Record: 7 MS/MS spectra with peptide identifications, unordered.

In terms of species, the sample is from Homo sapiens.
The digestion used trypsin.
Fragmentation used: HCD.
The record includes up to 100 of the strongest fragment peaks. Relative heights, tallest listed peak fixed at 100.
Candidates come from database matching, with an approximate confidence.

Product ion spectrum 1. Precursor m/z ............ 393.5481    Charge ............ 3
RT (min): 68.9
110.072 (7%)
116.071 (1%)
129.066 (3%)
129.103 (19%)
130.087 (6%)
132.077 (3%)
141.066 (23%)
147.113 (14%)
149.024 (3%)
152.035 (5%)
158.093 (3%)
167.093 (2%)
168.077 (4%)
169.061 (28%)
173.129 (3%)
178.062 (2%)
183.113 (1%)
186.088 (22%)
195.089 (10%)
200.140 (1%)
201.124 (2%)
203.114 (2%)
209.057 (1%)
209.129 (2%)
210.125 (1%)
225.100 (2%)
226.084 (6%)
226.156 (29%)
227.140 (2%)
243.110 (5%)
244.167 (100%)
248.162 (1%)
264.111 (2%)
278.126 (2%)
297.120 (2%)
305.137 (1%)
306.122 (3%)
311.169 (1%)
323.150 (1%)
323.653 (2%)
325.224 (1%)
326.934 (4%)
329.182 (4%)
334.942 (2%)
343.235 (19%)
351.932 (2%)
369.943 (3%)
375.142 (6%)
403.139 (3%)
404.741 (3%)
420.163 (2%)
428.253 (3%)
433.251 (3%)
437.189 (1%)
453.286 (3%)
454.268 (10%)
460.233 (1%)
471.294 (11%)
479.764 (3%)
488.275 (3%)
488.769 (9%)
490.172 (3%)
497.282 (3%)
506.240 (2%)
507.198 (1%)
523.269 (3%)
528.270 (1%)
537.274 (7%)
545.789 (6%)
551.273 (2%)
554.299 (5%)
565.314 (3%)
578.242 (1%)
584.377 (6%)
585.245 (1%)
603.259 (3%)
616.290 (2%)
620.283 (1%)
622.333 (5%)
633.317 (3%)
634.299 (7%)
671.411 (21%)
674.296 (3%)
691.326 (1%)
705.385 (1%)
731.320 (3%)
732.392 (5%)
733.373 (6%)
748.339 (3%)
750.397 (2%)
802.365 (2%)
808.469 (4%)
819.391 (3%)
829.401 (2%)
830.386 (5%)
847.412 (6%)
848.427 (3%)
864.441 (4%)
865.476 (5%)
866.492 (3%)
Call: ANQGHSLQVPK
Conf.: confident, 99%
Order not shown by the fragments: none
Matched peaks: [(110.072, "imm. H"), (129.103, "y1-18"), (130.087, "y1-17"), (147.113, "y1"), (158.093, "a2"), (167.093, "GH-28 internal"), (168.077, "b2-18"), (169.061, "b2-17"), (173.129, "SL-28 internal"), (183.113, "SL-18 internal"), (186.088, "b2"), (195.089, "GH internal"), (201.124, "SL internal"), (225.100, "HS internal"), (226.156, "y2-18"), (227.140, "y2-17"), (243.110, "NQ internal"), (244.167, "y2"), (297.120, "b3-17"), (323.150, "QGH internal"), (325.224, "y3-18"), (329.182, "SLQ internal"), (343.235, "y3"), (404.741, "y7^2+"), (428.253, "SLQV internal"), (433.251, "y8^2+"), (437.189, "NQGH internal"), (453.286, "y4-18"), (454.268, "y4-17"), (471.294, "y4"), (488.275, "y9-18^2+"), (488.769, "y9-17^2+"), (497.282, "y9^2+"), (545.789, "y10-17^2+"), (554.299, "y10^2+"), (578.242, "b6-17"), (584.377, "y5"), (671.411, "y6"), (691.326, "b7-17"), (808.469, "y7"), (819.391, "b8-17")]

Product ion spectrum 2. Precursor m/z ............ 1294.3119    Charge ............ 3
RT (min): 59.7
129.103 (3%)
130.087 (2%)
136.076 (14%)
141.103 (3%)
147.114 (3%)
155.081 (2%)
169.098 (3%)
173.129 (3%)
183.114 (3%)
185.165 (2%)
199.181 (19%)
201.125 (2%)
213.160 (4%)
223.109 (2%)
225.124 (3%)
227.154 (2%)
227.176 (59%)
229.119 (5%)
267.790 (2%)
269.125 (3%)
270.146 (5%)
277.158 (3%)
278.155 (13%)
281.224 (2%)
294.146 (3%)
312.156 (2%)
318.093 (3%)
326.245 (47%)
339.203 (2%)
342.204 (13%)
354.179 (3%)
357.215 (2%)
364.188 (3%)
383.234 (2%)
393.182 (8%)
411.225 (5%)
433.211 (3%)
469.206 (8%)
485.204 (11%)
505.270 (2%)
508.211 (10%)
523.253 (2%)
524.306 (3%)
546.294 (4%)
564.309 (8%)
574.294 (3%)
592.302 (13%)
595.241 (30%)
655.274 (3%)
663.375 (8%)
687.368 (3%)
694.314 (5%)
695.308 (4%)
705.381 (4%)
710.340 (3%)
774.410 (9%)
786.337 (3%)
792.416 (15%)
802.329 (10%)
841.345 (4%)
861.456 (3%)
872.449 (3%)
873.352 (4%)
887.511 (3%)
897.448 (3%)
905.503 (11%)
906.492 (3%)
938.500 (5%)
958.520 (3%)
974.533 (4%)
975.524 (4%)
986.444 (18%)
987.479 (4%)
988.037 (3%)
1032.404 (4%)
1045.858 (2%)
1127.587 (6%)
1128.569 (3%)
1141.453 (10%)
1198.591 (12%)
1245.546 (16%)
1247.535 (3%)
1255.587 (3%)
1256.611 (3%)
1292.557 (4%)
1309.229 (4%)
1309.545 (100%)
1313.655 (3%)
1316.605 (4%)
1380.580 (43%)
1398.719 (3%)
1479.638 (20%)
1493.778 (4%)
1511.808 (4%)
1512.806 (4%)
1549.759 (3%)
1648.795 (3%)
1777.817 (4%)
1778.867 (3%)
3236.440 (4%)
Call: ILVPGNTDSTEALSLSYLVELSVVAPAGQDM(+15.99)VSDDMK
Conf.: probable, 90%
Order not shown by the fragments: P4-A12, L13-S14, S16-V23, P26-A27, G28-D30
Matched peaks: [(129.103, "y1-18"), (130.087, "y1-17"), (136.076, "imm. Y"), (141.103, "AP-28 internal"), (147.114, "y1"), (155.081, "PG internal"), (169.098, "AP internal"), (173.129, "LS-28 internal"), (183.114, "LS-18 internal"), (185.165, "LV-28 internal"), (199.181, "a2"), (201.125, "LS internal"), (213.160, "LV internal"), (227.176, "b2"), (229.119, "VE internal"), (269.125, "PGN internal"), (277.158, "YL internal"), (278.155, "y2"), (318.093, "SDD internal"), (326.245, "b3"), (339.203, "VAPA internal"), (342.204, "LVE internal"), (354.179, "PAGQ internal"), (357.215, "SVVA internal"), (364.188, "LSY internal"), (393.182, "y3"), (469.206, "PAGQD internal"), (485.204, "PGNTD internal"), (505.270, "YLVE internal"), (508.211, "y4"), (595.241, "y5"), (655.274, "y12^2+"), (694.314, "y6"), (841.345, "y7"), (1141.453, "y10"), (1198.591, "b12"), (1245.546, "y12-64"), (1256.611, "y36^3+"), (1309.545, "y12"), (1380.580, "y13"), (1398.719, "b14"), (1479.638, "y14"), (1493.778, "b15-18"), (1511.808, "b15"), (1512.806, "b15 iso1")]

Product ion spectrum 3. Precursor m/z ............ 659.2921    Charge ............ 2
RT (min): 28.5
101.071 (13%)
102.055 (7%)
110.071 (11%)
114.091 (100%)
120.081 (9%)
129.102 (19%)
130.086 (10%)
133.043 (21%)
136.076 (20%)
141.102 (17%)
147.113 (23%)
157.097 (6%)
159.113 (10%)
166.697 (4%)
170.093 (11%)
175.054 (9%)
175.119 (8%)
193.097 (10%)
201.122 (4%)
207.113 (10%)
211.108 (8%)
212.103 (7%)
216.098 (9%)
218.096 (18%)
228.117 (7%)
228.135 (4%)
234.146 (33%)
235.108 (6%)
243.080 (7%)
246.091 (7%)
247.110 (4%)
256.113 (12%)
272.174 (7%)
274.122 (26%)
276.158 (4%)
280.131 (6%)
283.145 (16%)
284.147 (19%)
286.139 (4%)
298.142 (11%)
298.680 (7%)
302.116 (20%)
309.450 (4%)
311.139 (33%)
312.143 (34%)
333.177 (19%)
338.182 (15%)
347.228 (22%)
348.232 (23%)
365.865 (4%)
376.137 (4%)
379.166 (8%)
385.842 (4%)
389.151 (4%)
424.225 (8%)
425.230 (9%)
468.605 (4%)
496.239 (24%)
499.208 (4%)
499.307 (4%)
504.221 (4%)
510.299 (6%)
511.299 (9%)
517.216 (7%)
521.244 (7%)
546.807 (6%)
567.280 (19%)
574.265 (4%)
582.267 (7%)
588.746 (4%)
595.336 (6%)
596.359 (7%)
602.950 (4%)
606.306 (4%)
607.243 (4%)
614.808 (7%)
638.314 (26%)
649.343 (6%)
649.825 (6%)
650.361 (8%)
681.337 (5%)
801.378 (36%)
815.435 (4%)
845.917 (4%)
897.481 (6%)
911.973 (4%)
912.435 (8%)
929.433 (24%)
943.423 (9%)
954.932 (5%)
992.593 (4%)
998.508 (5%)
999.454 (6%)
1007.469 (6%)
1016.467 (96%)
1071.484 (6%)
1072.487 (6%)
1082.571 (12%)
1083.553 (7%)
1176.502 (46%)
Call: (+42.01)-VC(+57.02)SQYAAYGEK
Conf.: confident, 99%
Order not shown by the fragments: none
Matched peaks: [(101.071, "imm. Q"), (102.055, "imm. E"), (114.091, "a1"), (129.102, "y1-18"), (130.086, "y1-17"), (133.043, "imm. C(cam)"), (136.076, "imm. Y"), (147.113, "y1"), (207.113, "YA-28 internal"), (216.098, "SQ internal"), (235.108, "YA internal"), (274.122, "a2"), (276.158, "y2"), (284.147, "y5^2+"), (302.116, "b2"), (333.177, "y3"), (389.151, "b3"), (496.239, "y4"), (517.216, "b4"), (567.280, "y5"), (588.746, "y10^2+"), (638.314, "y6"), (801.378, "y7"), (929.433, "y8"), (999.454, "y9-17"), (1016.467, "y9"), (1176.502, "y10")]

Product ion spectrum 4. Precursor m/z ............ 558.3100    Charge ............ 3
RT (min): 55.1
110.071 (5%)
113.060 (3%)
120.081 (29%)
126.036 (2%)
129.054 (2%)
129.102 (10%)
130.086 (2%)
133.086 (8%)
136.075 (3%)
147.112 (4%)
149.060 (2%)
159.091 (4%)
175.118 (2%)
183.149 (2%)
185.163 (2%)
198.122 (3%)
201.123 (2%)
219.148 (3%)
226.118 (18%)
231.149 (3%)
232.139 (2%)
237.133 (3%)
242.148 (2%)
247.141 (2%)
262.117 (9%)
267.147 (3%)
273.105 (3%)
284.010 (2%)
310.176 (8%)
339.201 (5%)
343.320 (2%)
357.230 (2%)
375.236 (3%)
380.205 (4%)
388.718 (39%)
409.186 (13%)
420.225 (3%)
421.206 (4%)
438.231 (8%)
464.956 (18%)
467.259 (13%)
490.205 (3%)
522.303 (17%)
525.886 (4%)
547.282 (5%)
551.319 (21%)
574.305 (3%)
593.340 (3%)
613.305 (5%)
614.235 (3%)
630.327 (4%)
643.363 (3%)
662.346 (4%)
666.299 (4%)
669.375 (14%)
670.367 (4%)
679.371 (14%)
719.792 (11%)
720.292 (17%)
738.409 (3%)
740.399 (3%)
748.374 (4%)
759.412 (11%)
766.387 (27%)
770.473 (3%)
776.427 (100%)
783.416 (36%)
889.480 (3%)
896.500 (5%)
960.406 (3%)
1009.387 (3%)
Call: KFVFFNIPQIQYK picked at isotope +1
Conf.: probable, 90%
Order not shown by the fragments: K1-V3
Matched peaks: [(120.081, "imm. F"), (129.102, "y1-18"), (130.086, "y1-17"), (136.075, "imm. Y"), (147.112, "y1"), (198.122, "PQ-28 internal"), (219.148, "FV-28 internal"), (226.118, "PQ internal"), (242.148, "QI internal"), (247.141, "FV internal"), (262.117, "FN internal"), (310.176, "y2"), (339.201, "IPQ internal"), (357.230, "b3-18"), (375.236, "b3"), (380.205, "y6-17^2+"), (388.718, "y6^2+"), (409.186, "FFN internal"), (420.225, "y3-18"), (421.206, "y3-17"), (438.231, "y3"), (467.259, "PQIQ internal"), (522.303, "b4"), (551.319, "y4"), (662.346, "y5-17"), (669.375, "b5"), (679.371, "y5"), (759.412, "y6-17"), (766.387, "b6-17"), (776.427, "y6"), (783.416, "b6"), (896.500, "b7")]

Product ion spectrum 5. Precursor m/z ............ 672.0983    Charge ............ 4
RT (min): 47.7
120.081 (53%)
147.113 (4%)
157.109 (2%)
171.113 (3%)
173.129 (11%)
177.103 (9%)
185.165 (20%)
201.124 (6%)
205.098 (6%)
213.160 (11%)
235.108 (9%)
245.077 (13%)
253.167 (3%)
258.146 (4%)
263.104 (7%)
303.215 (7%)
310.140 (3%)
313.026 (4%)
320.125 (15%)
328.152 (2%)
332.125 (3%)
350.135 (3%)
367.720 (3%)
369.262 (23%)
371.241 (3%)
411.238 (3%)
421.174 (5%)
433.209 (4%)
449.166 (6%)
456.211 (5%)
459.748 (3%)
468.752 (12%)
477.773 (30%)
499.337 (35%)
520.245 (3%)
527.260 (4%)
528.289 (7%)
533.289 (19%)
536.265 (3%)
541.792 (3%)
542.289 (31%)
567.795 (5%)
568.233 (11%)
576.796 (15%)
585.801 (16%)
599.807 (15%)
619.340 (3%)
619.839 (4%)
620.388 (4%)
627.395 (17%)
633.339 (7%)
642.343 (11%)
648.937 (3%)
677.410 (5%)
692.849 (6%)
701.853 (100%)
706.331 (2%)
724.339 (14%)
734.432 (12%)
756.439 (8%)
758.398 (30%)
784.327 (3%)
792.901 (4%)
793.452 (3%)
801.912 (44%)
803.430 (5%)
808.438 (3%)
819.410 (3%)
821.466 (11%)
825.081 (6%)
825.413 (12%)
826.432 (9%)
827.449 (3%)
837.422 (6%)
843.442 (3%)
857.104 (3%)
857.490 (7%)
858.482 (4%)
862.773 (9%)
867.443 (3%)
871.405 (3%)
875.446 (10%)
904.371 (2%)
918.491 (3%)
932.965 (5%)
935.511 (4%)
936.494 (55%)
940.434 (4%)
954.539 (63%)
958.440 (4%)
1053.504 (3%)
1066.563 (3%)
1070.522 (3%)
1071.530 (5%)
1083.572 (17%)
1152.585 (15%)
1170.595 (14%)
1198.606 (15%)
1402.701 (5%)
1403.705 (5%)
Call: VLRPPGGGSN(+0.98)FSLGFDEPTEQPVRK
Conf.: confident, 99%
Order not shown by the fragments: P4-G6, G14-F15, D16-E17, P22-V23
Matched peaks: [(120.081, "imm. F"), (147.113, "y1"), (171.113, "LG internal"), (173.129, "SL-28 internal"), (177.103, "GF-28 internal"), (185.165, "a2"), (201.124, "SL internal"), (205.098, "GF internal"), (213.160, "b2"), (235.108, "FS internal"), (245.077, "DE internal"), (258.146, "SLG internal"), (263.104, "N(+0.98)F internal"), (303.215, "y2"), (310.140, "EPT-18 internal"), (320.125, "GFD internal"), (328.152, "EPT internal"), (332.125, "SN(+0.98)F-18 internal"), (350.135, "SN(+0.98)F internal"), (367.720, "b8^2+"), (369.262, "b3"), (411.238, "b9^2+"), (433.209, "LGFD internal"), (449.166, "GFDE internal"), (456.211, "PTEQ internal"), (459.748, "b10-18^2+"), (468.752, "b10^2+"), (477.773, "y8^2+"), (499.337, "y4"), (533.289, "y9-18^2+"), (542.289, "b11^2+"), (576.796, "b12-18^2+"), (585.801, "b12^2+"), (599.807, "y10^2+"), (620.388, "b6"), (627.395, "y5"), (633.339, "b13-18^2+"), (642.343, "b13^2+"), (677.410, "b7"), (692.849, "y12-18^2+"), (701.853, "y12^2+"), (734.432, "b8"), (756.439, "y6"), (758.398, "y13^2+"), (792.901, "b16-18^2+"), (821.466, "b9"), (825.081, "y23^3+"), (825.413, "y23^3+ iso1"), (857.490, "y7"), (862.773, "y24^3+"), (875.446, "y15^2+"), (918.491, "b10-18"), (932.965, "y16^2+"), (936.494, "b10"), (954.539, "y8"), (1053.504, "y20-17^2+"), (1066.563, "y9-17"), (1083.572, "b11"), (1152.585, "b12-18"), (1170.595, "b12"), (1198.606, "y10"), (1402.701, "y12"), (1403.705, "y12 iso1")]

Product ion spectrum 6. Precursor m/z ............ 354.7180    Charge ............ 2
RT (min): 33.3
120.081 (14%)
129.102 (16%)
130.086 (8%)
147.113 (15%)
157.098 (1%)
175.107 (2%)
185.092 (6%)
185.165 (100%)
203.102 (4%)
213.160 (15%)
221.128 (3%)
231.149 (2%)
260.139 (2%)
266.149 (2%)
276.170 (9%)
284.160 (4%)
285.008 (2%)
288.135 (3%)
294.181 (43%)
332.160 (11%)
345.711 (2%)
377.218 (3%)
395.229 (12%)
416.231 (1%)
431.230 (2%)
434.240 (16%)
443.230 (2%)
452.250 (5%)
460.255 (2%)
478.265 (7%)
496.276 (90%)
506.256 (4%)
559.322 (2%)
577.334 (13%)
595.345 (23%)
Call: LVTTFK
Conf.: confident, 99%
Order not shown by the fragments: none
Matched peaks: [(120.081, "imm. F"), (129.102, "y1-18"), (130.086, "y1-17"), (147.113, "y1"), (175.107, "TT-28 internal"), (185.092, "TT-18 internal"), (185.165, "a2"), (203.102, "TT internal"), (213.160, "b2"), (276.170, "y2-18"), (294.181, "y2"), (345.711, "p-18^2+"), (377.218, "y3-18"), (395.229, "y3"), (478.265, "y4-18"), (496.276, "y4"), (577.334, "y5-18"), (595.345, "y5")]

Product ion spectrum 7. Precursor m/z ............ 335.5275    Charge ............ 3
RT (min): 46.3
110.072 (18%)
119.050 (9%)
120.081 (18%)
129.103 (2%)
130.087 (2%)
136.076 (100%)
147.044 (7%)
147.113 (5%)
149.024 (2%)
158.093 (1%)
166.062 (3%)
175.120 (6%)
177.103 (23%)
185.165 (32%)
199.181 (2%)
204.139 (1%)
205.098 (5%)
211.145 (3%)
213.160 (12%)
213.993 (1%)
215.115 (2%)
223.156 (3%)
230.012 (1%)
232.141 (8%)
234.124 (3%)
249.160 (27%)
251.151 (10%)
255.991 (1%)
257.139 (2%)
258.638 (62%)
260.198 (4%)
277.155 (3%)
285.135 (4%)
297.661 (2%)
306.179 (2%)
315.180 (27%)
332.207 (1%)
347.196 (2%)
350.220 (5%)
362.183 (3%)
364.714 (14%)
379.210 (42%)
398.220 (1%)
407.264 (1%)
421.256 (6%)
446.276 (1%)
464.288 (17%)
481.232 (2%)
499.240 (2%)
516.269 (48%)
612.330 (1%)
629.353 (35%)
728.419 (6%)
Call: YIVLHFGR
Conf.: confident, 99%
Order not shown by the fragments: none
Matched peaks: [(110.072, "imm. H"), (120.081, "imm. F"), (136.076, "imm. Y"), (158.093, "y1-17"), (175.120, "y1"), (177.103, "FG-28 internal"), (185.165, "IV-28 internal"), (205.098, "FG internal"), (213.160, "IV internal"), (215.115, "y2-17"), (223.156, "LH-28 internal"), (232.141, "y2"), (249.160, "a2"), (251.151, "LH internal"), (257.139, "HF-28 internal"), (258.638, "y4^2+"), (277.155, "b2"), (285.135, "HF internal"), (315.180, "y5^2+"), (350.220, "VLH internal"), (362.183, "y3-17"), (364.714, "y6^2+"), (379.210, "y3"), (398.220, "LHF internal"), (421.256, "y7^2+"), (499.240, "y4-17"), (516.269, "y4"), (612.330, "y5-17"), (629.353, "y5"), (728.419, "y6")]